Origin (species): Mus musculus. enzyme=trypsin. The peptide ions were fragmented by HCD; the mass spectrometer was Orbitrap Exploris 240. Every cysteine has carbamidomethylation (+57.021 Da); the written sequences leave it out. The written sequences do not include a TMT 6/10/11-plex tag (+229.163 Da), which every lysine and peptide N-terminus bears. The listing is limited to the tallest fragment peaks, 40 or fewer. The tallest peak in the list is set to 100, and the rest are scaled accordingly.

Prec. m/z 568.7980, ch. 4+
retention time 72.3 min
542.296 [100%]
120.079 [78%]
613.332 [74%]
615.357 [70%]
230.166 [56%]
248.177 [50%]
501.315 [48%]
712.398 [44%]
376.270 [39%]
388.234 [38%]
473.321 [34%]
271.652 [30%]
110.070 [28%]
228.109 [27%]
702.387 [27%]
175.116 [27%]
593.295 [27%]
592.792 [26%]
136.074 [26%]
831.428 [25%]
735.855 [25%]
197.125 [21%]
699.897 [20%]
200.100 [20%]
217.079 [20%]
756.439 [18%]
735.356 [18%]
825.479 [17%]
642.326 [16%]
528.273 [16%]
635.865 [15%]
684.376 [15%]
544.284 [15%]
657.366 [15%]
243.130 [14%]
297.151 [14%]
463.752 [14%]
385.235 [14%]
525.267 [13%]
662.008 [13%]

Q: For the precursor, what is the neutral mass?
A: Evaluating 4 × (m/z − 1.00728) gives 2271.163 Da.

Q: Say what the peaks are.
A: 175.116 y1, 542.296 y5, 271.652 y5++, 613.332 y6, 712.398 y7, 825.479 y8, 388.234 b2, 501.315 b3, 615.357 b4, 702.387 b5, 831.428 b6, 525.267 y5-NH3, 684.376 b5-H2O, 473.321 a3, 200.100 int. AQ, 217.079 int. SE, 243.130 int. EL, 297.151 int. PAQ, 230.166 cleaved tag

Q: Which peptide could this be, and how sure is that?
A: SALNSESASELELVAPAQAR
Match probability: 99%

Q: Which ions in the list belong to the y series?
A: y1, y5, y6, y7 and y8.